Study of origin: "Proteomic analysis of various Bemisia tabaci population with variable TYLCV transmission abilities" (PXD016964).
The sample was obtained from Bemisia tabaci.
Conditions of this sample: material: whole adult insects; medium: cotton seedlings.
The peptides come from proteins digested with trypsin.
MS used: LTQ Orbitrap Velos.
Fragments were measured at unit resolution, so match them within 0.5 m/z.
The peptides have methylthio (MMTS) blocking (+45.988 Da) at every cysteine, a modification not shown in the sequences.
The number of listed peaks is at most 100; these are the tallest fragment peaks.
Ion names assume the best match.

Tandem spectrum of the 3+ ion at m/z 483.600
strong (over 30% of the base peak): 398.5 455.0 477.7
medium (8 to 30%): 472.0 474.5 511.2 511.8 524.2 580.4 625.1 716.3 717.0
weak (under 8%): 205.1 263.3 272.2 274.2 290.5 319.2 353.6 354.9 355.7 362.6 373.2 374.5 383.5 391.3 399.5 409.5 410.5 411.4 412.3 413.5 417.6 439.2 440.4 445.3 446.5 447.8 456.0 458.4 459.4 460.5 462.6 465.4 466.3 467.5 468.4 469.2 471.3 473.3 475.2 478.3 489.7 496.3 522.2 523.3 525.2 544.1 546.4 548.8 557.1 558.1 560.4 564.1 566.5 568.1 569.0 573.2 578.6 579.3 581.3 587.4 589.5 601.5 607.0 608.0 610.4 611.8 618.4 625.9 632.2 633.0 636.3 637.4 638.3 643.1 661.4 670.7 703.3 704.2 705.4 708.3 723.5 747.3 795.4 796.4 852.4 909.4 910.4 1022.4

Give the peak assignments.
- y2, 272.2
- y3, 409.5
- y5, 579.3
- y7, 795.4
- y7^2+, 398.5
- y8^2+, 455.0
- y9^2+, 511.2
- y10^2+, 568.1
- y11^2+, 625.1
- b5-H2O, 523.3
- b5-NH3, 524.2
- b11-H2O^2+, 580.4
- precursor-H2O^3+, 477.7
- b5-NH3 isotope, 525.2
- y7 isotope, 796.4

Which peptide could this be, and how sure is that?
QADLLISEGLHPR (prob. 0.99)

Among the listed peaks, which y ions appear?
y2, y3, y5, y7, y8, y9, y10 and y11.

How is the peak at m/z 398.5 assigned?
Ion y7^2+ is the peak at m/z 398.5: the last 7 residues (SEGLHPR), charge 2+.

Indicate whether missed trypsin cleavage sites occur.
Missed sites: 0.